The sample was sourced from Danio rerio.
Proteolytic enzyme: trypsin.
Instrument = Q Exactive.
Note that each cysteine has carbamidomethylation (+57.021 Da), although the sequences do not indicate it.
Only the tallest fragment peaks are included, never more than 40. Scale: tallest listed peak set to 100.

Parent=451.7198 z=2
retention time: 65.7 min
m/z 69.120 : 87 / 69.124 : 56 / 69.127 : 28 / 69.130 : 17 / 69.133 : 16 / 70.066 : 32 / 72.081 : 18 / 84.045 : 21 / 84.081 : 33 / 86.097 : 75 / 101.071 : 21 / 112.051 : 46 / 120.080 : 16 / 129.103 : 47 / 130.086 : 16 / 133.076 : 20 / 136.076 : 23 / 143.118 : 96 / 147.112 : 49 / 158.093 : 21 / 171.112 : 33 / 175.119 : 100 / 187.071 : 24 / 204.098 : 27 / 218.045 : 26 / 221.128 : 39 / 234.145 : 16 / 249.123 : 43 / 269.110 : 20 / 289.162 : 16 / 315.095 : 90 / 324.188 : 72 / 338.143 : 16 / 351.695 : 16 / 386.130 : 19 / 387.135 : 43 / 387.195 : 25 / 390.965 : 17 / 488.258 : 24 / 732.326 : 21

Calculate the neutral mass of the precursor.
With 1.00728 as the proton mass, (m/z − 1.00728) × 2 = 901.425 Da.

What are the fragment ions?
{"imm(E-H2O)": 84.045, "imm(L/I)": 86.097, "imm(Q)": 101.071, "a2": 143.118, "y1-NH3": 158.093, "b2": 171.112, "y1": 175.119, "y2": 289.162, "y4": 488.258, "y6": 732.326}

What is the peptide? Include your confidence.
1. GLEDAQNR 99%

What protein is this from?
Coiled-coil-helix-coiled-coil-helix domain containing 3b isoform X1 (chchd3b, A0AC58IUJ2), residues 388 to 395.

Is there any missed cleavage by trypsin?
Zero missed sites.